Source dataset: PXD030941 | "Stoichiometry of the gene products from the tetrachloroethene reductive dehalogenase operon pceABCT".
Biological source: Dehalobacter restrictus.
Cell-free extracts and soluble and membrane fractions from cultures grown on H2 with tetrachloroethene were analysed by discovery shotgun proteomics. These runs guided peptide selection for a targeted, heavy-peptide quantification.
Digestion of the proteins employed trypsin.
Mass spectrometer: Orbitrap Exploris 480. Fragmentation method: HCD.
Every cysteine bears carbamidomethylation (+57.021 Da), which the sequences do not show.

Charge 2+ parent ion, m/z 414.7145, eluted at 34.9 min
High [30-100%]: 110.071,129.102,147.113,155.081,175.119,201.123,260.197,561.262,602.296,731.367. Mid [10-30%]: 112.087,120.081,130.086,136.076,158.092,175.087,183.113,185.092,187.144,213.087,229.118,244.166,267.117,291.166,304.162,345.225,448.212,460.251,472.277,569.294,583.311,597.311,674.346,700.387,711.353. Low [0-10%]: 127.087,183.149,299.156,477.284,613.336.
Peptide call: PGIGAEER (confident)
Modified residues: none
Molecular formula: C34H57N11O13
Precursor mass error: +0.9 ppm
Share of listed intensity explained: 28%
Backbone bonds with an ion: 5 of 7
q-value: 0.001
Protein's organism: Dehalobacter restrictus
Precursor neutral mass: 827.414 Da
Specificity: one end was not made by the enzyme
Order taken from the database: G4-E6
Matched peaks:
m/z 175.119: y1
m/z 304.162: y2
m/z 561.262: y5
m/z 674.346: y6
m/z 731.367: y7
m/z 155.081: b2
m/z 158.092: y1-NH3
m/z 127.087: a2
m/z 112.087: immonium R-NH3